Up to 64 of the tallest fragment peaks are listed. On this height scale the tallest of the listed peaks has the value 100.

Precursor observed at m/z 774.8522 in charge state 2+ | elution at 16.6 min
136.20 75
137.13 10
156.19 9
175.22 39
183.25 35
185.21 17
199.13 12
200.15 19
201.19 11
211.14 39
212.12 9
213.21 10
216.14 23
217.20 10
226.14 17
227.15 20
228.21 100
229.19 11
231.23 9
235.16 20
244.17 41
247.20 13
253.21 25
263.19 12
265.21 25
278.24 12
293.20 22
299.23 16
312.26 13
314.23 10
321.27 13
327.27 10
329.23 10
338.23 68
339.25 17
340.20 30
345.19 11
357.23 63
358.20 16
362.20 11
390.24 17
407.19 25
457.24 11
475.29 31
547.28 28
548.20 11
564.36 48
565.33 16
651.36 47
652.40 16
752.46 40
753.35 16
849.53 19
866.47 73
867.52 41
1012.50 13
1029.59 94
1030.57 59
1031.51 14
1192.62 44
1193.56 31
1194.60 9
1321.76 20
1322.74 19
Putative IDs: {"LNEYYNTSPEYR": "firm, 99%"}
Mods: none; Calculated mass: 1547.6892 Da; Error: +0.4 ppm; Explained intensity: 65%; Backbone bonds with an ion: 9 of 11; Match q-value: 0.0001; Observed mass: 1547.690 Da; Order not shown by the fragments: L1-N2, P9-E10
What each peak is:
136.20 75 immonium Y
137.13 10 n/a
156.19 9 n/a
175.22 39 y1
183.25 35 n/a
185.21 17 n/a
199.13 12 n/a
200.15 19 a2
201.19 11 n/a
211.14 39 b2-17
212.12 9 n/a
213.21 10 n/a
216.14 23 n/a
217.20 10 n/a
226.14 17 n/a
227.15 20 n/a
228.21 100 b2
229.19 11 n/a
231.23 9 n/a
235.16 20 n/a
244.17 41 n/a
247.20 13 n/a
253.21 25 n/a
263.19 12 n/a
265.21 25 n/a
278.24 12 n/a
293.20 22 n/a
299.23 16 n/a
312.26 13 n/a
314.23 10 n/a
321.27 13 y2-17
327.27 10 n/a
329.23 10 a3
338.23 68 y2
339.25 17 n/a
340.20 30 b3-17
345.19 11 n/a
357.23 63 b3
358.20 16 b3 M+1
362.20 11 n/a
390.24 17 n/a
407.19 25 n/a
457.24 11 n/a
475.29 31 n/a
547.28 28 y4-17
548.20 11 y4-17 M+1
564.36 48 y4
565.33 16 y4 M+1
651.36 47 y5
652.40 16 y5 M+1
752.46 40 y6
753.35 16 y6 M+1
849.53 19 n/a
866.47 73 y7
867.52 41 y7 M+1
1012.50 13 y8-17
1029.59 94 y8
1030.57 59 y8 M+1
1031.51 14 n/a
1192.62 44 y9
1193.56 31 y9 M+1
1194.60 9 n/a
1321.76 20 y10
1322.74 19 y10 M+1

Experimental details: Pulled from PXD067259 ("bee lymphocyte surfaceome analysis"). The analysed material came from Apis mellifera. Sample conditions: material: hemocytes; extract: cell-surface tryptic shaving peptides. The protease used was trypsin. Acquisition: HCD on Orbitrap Exploris 240. Expect fragment mass errors of up to 0.5 m/z.